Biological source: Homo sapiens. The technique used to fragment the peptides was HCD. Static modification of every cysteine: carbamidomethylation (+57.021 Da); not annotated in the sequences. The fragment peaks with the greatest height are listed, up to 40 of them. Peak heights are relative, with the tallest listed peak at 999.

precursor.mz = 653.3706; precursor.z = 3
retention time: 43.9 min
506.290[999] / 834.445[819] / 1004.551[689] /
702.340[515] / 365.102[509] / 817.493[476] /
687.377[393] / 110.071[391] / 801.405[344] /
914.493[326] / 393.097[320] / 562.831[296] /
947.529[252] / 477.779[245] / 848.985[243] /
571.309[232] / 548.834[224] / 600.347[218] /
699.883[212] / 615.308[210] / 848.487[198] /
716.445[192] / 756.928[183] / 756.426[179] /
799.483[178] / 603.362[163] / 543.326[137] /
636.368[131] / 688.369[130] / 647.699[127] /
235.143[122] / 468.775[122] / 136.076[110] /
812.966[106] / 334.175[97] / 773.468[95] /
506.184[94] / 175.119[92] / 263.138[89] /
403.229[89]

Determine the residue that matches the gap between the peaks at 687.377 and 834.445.
The gap amounts to 147.068; the matching residue is phenylalanine (F) at residue mass 147.068.

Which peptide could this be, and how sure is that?
RVYAILTHGIFSGPAISR, probability 0.99

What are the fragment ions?
y1 at 175.119, y5 at 543.326, y6 at 600.347, y7 at 687.377, y8 at 834.445, y9 at 947.529, y10 at 1004.551, y11++ at 571.309, b5 at 603.362, b6 at 716.445, b7 at 817.493, b8++ at 477.779, b9++ at 506.290, b10++ at 562.831, b11++ at 636.368, b16++ at 848.985, b7-H2O at 799.483, b8-H2O++ at 468.775, b13-NH3++ at 699.883, prec-NH3+++ at 647.699, VY-CO internal at 235.143, VY internal at 263.138, VYA internal at 334.175, imm H at 110.071, imm Y at 136.076

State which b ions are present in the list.
b5, b6, b7, b8, b9, b10, b11 and b16.